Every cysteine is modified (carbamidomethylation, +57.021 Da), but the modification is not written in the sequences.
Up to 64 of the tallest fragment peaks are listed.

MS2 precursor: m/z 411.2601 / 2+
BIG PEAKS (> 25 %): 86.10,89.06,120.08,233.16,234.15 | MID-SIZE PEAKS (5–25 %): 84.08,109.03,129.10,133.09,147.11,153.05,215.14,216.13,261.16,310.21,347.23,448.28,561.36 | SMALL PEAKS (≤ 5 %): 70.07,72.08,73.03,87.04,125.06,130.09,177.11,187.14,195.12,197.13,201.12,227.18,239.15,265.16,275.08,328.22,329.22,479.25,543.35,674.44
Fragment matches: 147.11 = y1 +K | 234.15 = y2 +S | 347.23 = y3 +L | 448.28 = y4 +T | 561.36 = y5 +L | 674.44 = y6 +L | 261.16 = b2 +FL | 129.10 = y1-H2O | 130.09 = y1-NH3 | 216.13 = y2-H2O | 329.22 = y3-H2O | 543.35 = y5-H2O | 233.16 = a2 | 187.14 = internal LT-CO | 197.13 = internal LT-H2O | 201.12 = internal LS | 215.14 = internal LT | 227.18 = internal LL | 310.21 = internal LLT-H2O | 328.22 = internal LLT | 84.08 = imm K-NH3 | 86.10 = imm L/I | 120.08 = imm F
Suggested sequence: FLLTLSK - 99%
Formula: C40H68N8O10; Precursor error: -0.2 ppm; Intensity explained: 76%; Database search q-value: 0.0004; Source protein: Uncharacterized protein (LMXM_08_0960, E9AMH0); Taxon: Leishmania mexicana; Precursor neutral mass: 820.506 Da

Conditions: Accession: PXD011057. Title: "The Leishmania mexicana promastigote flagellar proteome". The sample under study is from Leishmania mexicana MHOM/GT/2001/U1103. Conditions of this sample: run type: fraction series; time: promastigote stage; material: deflagellated cell bodies; extract: detergent-soluble (1% octylglucoside supernatant); fraction: gel slice 3. Proteins were subjected to digestion with trypsin. Which instrument? Q Exactive.